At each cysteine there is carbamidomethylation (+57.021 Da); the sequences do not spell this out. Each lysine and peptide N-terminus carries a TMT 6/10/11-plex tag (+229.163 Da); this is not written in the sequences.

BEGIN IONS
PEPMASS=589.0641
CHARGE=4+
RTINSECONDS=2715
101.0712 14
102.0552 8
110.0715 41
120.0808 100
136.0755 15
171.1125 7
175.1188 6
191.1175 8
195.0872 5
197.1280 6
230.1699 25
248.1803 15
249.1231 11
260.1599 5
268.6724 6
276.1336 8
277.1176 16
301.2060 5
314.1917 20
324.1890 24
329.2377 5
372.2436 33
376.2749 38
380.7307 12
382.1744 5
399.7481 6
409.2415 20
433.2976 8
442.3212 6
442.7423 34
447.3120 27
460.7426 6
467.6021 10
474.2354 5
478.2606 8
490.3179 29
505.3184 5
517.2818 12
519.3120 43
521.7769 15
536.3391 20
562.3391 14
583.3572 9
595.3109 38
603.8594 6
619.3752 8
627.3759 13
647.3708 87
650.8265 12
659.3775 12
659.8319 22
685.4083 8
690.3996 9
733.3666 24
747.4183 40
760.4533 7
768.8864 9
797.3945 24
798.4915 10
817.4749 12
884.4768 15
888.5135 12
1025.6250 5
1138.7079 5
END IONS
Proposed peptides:
1. AAFQIGAFEFSAHGQDAK [99%]
Modifications: only the fixed ones | Elemental formula: C102[13C]8H163N25[15N]2O30 | Error: +0.2 ppm | Explained intensity: 71% | Backbone bonds with an ion: 17 of 17 | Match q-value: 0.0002 | From protein: Neelaredoxin (DQK91_14115, A0A6P1ZET7) | Location: 67-84 | Organism: Oceanidesulfovibrio marinus | Residues the ladder does not order: none
Matched peaks: 101.07 -> imm(Q), 102.06 -> imm(E), 110.07 -> imm(H), 120.08 -> imm(F), 171.11 -> int. IG, 195.09 -> int. HG, 230.17 -> intact tag, 249.12 -> int. FE-CO, 276.13 -> int. FQ, 277.12 -> int. FE, 301.21 -> b1, 372.24 -> b2, 376.27 -> y1, 442.74 -> y6(2+), 447.31 -> y2, 478.26 -> y7(2+), 519.31 -> b3, 521.78 -> y8(2+), 562.34 -> y3, 595.31 -> y9(2+), 619.38 -> a4, 647.37 -> b4, 650.83 -> y10-H2O(2+), 659.83 -> y10(2+), 690.40 -> y4, 733.37 -> y11(2+), 747.42 -> y5, 760.45 -> b5, 768.89 -> y12(2+), 797.39 -> y13(2+), 817.47 -> b6, 884.48 -> y6, 888.51 -> b7

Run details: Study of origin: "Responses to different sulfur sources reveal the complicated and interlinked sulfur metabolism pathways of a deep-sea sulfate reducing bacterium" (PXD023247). The sample was prepared from Oceanidesulfovibrio marinus. Experimental condition: run type: fraction series; strain: CS1; material: cells. Cleaved with trypsin. Spectra were acquired by HCD fragmentation; the instrument was Q Exactive Plus.